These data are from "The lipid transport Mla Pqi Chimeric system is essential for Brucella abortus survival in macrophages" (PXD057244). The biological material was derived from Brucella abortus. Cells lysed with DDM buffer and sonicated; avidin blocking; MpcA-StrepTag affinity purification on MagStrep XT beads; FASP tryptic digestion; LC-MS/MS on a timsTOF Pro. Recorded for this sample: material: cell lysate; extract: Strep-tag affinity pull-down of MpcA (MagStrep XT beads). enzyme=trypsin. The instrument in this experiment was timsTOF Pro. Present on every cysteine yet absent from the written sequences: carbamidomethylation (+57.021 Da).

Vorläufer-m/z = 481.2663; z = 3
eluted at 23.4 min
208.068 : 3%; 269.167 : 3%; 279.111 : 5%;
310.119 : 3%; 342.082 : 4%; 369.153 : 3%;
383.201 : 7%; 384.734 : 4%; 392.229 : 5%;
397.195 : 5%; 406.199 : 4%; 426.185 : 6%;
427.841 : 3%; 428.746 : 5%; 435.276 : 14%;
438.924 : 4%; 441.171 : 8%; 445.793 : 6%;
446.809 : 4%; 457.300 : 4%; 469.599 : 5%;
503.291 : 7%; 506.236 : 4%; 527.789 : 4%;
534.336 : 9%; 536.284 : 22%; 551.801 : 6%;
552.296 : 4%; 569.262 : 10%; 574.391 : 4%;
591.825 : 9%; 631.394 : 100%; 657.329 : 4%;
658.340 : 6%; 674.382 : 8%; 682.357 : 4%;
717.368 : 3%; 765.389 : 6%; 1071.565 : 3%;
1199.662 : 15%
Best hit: ELKTDSHPVLFR
Confidence: very strong
PTMs: none
Calculated mass: 1440.7725 Da
Matched intensity: 58%
Bonds covered: 6 of 11
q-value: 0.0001
Protein match: PtrB, protease (ptrB, Q57EG6)
Protein positions: 652-663
Species: Brucella abortus
Neutral mass: 1440.777 Da
Fragment matches:
208.068 : 3% <?>; 269.167 : 3% <?>; 279.111 : 5% <?>;
310.119 : 3% <?>; 342.082 : 4% <?>; 369.153 : 3% <?>;
383.201 : 7% <?>; 384.734 : 4% <y6²⁺>; 392.229 : 5% <?>;
397.195 : 5% <b7-H2O²⁺>; 406.199 : 4% <b7²⁺>; 426.185 : 6% <?>;
427.841 : 3% <?>; 428.746 : 5% <?>; 435.276 : 14% <y3>;
438.924 : 4% <?>; 441.171 : 8% <?>; 445.793 : 6% <?>;
446.809 : 4% <?>; 457.300 : 4% <?>; 469.599 : 5% <?>;
503.291 : 7% <?>; 506.236 : 4% <?>; 527.789 : 4% <?>;
534.336 : 9% <y4>; 536.284 : 22% <y9²⁺>; 551.801 : 6% <b10-H2O²⁺>;
552.296 : 4% <b10-NH3²⁺>; 569.262 : 10% <?>; 574.391 : 4% <?>;
591.825 : 9% <y10-NH3²⁺>; 631.394 : 100% <y5>; 657.329 : 4% <?>;
658.340 : 6% <?>; 674.382 : 8% <?>; 682.357 : 4% <?>;
717.368 : 3% <?>; 765.389 : 6% <?>; 1071.565 : 3% <y9>;
1199.662 : 15% <y10>